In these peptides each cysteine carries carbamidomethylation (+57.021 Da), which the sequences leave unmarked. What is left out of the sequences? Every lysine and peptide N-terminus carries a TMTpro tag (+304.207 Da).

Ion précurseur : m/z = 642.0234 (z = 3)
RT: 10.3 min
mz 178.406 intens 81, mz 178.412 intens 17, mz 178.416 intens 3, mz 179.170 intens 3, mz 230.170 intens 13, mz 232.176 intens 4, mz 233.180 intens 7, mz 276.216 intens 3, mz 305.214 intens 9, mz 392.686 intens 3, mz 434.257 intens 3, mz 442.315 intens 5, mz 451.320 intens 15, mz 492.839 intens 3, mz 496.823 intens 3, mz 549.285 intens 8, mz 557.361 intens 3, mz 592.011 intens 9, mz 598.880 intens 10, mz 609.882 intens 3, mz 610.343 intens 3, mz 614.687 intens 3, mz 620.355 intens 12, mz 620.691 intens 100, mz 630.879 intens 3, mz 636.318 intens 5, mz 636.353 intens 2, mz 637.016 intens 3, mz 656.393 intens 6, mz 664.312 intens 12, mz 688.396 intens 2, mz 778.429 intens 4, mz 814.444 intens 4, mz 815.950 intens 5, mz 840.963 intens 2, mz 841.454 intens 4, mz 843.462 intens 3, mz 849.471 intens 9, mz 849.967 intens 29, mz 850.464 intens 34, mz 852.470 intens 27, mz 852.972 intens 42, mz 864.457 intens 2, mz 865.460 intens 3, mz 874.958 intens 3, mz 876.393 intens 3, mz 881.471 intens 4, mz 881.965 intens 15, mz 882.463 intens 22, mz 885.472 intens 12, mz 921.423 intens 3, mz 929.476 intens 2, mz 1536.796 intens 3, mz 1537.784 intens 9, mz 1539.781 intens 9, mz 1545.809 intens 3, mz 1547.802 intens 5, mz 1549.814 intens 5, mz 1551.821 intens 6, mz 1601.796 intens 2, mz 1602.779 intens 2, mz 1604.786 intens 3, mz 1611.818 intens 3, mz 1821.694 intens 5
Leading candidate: EDDM[+15.9949]ETKK (0.90)
Mods: oxidation on M4
Elemental formula: C63[13C]21H141N13[15N]6O28S
Calculated monoisotopic mass: 1923.0441 Da
Share of listed intensity explained: 30%
Cleavages seen: 7 of 7
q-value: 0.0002
Protein: Protein phosphatase methylesterase 1 (PPME1, Q9Y570)
Protein positions: 274-281
Protein's organism: Homo sapiens
Ions assigned:
451.320 → y1 +K
442.315 → y2++ +K
492.839 → y3++ +T
557.361 → y4++ +E
630.879 → y5++ +M[+15.9949]
688.396 → y6++ +D
434.257 → b1 +E
549.285 → b2 +D
664.312 → b3 +D
598.880 → y5-CH4SO++
656.393 → y6-CH4SO++
876.393 → b5-CH4SO
636.318 → a3
620.691 → prec-CH4SO+++
636.353 → prec-NH3+++
305.214 → whole tag

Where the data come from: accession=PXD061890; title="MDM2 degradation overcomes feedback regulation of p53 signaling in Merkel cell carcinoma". Sample from Homo sapiens. The protease here was trypsin. Measured on Orbitrap Fusion Lumos (HCD).